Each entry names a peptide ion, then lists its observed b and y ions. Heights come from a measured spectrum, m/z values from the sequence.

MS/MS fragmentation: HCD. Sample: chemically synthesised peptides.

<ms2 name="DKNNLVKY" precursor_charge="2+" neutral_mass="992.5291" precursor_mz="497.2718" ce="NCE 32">
<masses>182.081 244.129 293.153 310.176 358.172 409.245 439.758 472.215 522.329 585.299 636.372 684.367 750.414 812.462</masses>
<heights>579 180 180 999 130 130 150 150 50 270 80 430 370 60</heights>
<ion>"y1" "b2" "b5^2" "y2" "b3" "y3" "y7^2" "b4" "y4" "b5" "y5" "b6" "y6" "b7"</ion>
</ms2>

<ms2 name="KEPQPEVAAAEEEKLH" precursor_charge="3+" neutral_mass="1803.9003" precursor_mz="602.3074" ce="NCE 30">
<masses>156.077 242.132 258.145 269.161 290.658 328.174 355.179 392.695 397.256 404.714 428.214 440.232 463.733 475.751 483.256 499.251 511.269 526.298 548.785 575.791 580.309 640.312 655.341 661.833 709.352 725.862 774.389 784.384 808.420 825.423 838.910 855.421 879.457 926.458 950.494 997.495 1021.531 1096.563 1150.574 1322.659</masses>
<heights>612 20 234 173 41 41 245 133 163 326 418 448 296 275 510 234 122 245 82 41 31 20 459 958 459 51 999 551 408 133 82 591 397 408 265 347 122 82 31 204</heights>
<ion>"y1" "b4^2" "b2" "y2" "b5^2" "y5^2" "b6^2" "y6^2" "y3" "b7^2" "y7^2" "b8^2" "y8^2" "b9^2" "b4" "y9^2" "b10^2" "y4" "y10^2" "b11^2" "b5" "b12^2" "y5" "y12^2" "b6" "y13^2" "y14^2" "y6" "b7" "b15^2" "y15^2" "y7" "b8" "y8" "b9" "y9" "b10" "y10" "b11" "y12"</ion>
</ms2>

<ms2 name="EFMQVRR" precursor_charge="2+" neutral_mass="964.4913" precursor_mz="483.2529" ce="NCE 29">
<masses>175.119 277.118 279.677 331.220 345.197 408.159 418.732 430.288 536.217 558.347 635.286 689.388 791.387</masses>
<heights>759 280 60 40 190 40 999 80 40 100 20 140 320</heights>
<ion>"y1" "b2" "y4^2" "y2" "y5^2" "b3" "y6^2" "y3" "b4" "y4" "b5" "y5" "b6"</ion>
</ms2>

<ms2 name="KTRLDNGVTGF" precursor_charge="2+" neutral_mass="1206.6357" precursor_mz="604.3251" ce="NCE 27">
<masses>166.086 223.108 324.155 364.706 386.251 393.217 423.224 442.751 480.245 493.275 521.786 594.288 614.362 728.405 785.426 884.495 978.500 985.543 1042.564 1079.548</masses>
<heights>340 320 500 10 30 50 10 370 10 679 420 50 190 60 120 999 30 150 100 110</heights>
<ion>"y1" "y2" "y3" "b6^2" "b3" "b7^2" "y4" "b8^2" "y5" "b9^2" "b10^2" "y6" "b5" "b6" "b7" "b8" "y9" "b9" "b10" "y10"</ion>
</ms2>

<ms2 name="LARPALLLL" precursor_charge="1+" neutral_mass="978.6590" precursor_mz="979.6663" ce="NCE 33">
<masses>341.230 509.319 639.444 735.488 848.572 866.582</masses>
<heights>689 100 140 100 210 999</heights>
<ion>"b3" "b5" "y6" "b7" "b8" "y8"</ion>
</ms2>

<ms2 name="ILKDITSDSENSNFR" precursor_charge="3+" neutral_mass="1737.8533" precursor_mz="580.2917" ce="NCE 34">
<masses>175.119 227.175 319.156 322.187 342.718 355.270 436.230 443.748 470.297 487.264 523.262 583.381 637.305 684.429 756.850 766.348 771.461 813.392 853.380 886.488 968.407 973.520 1055.439 1156.487 1269.571 1384.598</masses>
<heights>330 230 20 220 20 60 240 40 230 20 599 110 999 60 60 250 30 20 260 60 100 30 90 50 20 30</heights>
<ion>"y1" "b2" "y5^2" "y2" "b6^2" "b3" "y3" "b8^2" "b4" "b9^2" "y4" "b5" "y5" "b6" "y13^2" "y6" "b7" "y14^2" "y7" "b8" "y8" "b9" "y9" "y10" "y11" "y12"</ion>
</ms2>

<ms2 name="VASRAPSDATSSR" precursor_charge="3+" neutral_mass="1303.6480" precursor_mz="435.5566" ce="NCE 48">
<masses>171.113 175.119 262.151 349.183 414.246 450.231 485.283 521.268 636.295 723.327 784.395 820.380 891.417</masses>
<heights>190 999 300 490 300 430 90 829 190 250 280 290 140</heights>
<ion>"b2" "y1" "y2" "y3" "b4" "y4" "b5" "y5" "y6" "y7" "b8" "y8" "y9"</ion>
</ms2>

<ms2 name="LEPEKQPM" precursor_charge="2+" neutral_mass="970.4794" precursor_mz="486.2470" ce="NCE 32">
<masses>150.058 243.134 247.111 365.184 375.170 503.265 632.307 725.383 729.360</masses>
<heights>30 250 180 999 40 80 60 20 270</heights>
<ion>"y1" "b2" "y2" "y6^2" "y3" "y4" "y5" "b6" "y6"</ion>
</ms2>